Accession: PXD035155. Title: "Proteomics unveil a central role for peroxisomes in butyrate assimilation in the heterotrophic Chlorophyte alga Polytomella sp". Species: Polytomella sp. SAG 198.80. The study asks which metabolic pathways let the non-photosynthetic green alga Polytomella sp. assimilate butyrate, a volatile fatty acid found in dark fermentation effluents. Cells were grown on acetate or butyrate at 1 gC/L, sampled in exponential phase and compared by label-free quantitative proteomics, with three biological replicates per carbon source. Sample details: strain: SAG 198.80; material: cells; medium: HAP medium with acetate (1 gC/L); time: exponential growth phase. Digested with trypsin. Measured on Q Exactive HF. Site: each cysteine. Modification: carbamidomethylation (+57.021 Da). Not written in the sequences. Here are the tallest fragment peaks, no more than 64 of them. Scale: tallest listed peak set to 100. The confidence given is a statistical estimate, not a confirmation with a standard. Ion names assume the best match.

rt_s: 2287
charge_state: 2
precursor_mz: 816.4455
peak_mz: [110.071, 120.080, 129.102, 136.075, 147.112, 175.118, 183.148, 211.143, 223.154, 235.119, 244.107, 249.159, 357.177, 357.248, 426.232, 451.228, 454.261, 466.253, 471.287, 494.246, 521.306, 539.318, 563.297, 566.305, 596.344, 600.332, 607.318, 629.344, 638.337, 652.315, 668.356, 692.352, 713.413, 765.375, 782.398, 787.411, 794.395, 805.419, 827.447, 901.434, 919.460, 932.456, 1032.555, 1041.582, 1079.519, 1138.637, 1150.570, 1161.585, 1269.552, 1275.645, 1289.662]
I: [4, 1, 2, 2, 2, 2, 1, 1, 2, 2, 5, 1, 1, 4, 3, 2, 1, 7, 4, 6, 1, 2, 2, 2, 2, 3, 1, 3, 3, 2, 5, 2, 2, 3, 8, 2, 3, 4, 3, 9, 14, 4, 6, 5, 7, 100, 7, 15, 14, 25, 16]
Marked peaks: 147.112 -> y1, 357.248 -> y3, 471.287 -> y4, 600.332 -> y5, 713.413 -> y6, 827.447 -> y7, 1041.582 -> y9, 521.306 -> y9++, 1138.637 -> y10, 244.107 -> b2, 494.246 -> b4, 692.352 -> b6, 805.419 -> b7, 919.460 -> b8, 1032.555 -> b9, 1161.585 -> b10, 1275.645 -> b11, 638.337 -> b11++, 129.102 -> y1-H2O, 454.261 -> y4-NH3, 629.344 -> y11-H2O++, 787.411 -> b7-H2O, 451.228 -> b8-H2O++, 466.253 -> a4, 183.148 -> internal PI-CO, 211.143 -> internal PI, 235.119 -> internal HP, 357.177 -> internal NLE, 426.232 -> internal PTLN, 539.318 -> internal PTLNL, 668.356 -> internal PTLNLE, 110.071 -> imm(H)
Ranked matches:
1. GWLHPTLNLENPIK - 0.99
Elemental formula: C76H118N20O20
Calculated monoisotopic mass: 1630.8831 Da
Mass error: -4.1 ppm
Share of listed intensity explained: 73%
Bonds covered: 10 of 13